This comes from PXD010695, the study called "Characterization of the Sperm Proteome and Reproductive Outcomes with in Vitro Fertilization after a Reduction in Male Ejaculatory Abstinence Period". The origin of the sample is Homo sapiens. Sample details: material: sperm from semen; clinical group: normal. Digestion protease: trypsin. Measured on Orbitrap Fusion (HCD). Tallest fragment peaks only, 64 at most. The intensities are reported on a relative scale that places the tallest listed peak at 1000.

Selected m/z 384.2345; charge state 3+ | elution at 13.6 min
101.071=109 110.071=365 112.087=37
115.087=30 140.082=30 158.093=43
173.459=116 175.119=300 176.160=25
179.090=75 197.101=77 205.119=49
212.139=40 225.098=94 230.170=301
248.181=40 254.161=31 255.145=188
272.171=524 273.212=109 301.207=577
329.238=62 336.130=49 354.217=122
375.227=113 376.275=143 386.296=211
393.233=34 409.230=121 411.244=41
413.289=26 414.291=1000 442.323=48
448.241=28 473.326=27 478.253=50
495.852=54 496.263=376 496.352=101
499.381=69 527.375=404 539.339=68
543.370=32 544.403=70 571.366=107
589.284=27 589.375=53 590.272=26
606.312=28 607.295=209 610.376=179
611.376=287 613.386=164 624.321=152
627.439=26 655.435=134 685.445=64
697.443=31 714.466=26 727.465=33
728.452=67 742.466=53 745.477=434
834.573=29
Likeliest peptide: [+229.1629]-ALLQSHPR (0.99)
Calculated monoisotopic mass: 1149.6821 Da
Bond coverage: 7 of 7
Source protein: Carnitine O-acetyltransferase (CRAT, P43155)
Protein positions: 616-623
Matched peaks: {"414.291": "b2", "301.207": "b1", "272.171": "y2", "527.375": "b3", "496.263": "y4", "110.071": "H immonium", "230.170": "tag ion", "175.119": "y1", "386.296": "a2", "607.295": "y5-17", "255.145": "y2-17", "624.321": "y5", "655.435": "b4", "409.230": "y3", "273.212": "a1", "101.071": "Q immonium", "225.098": "internal SH", "197.101": "internal SH-28", "499.381": "a3", "742.466": "b5", "478.253": "y4-18", "205.119": "y3^2", "158.093": "y1-17", "112.087": "R-17 immonium", "254.161": "y2-18", "606.312": "y5-18", "627.439": "a4"}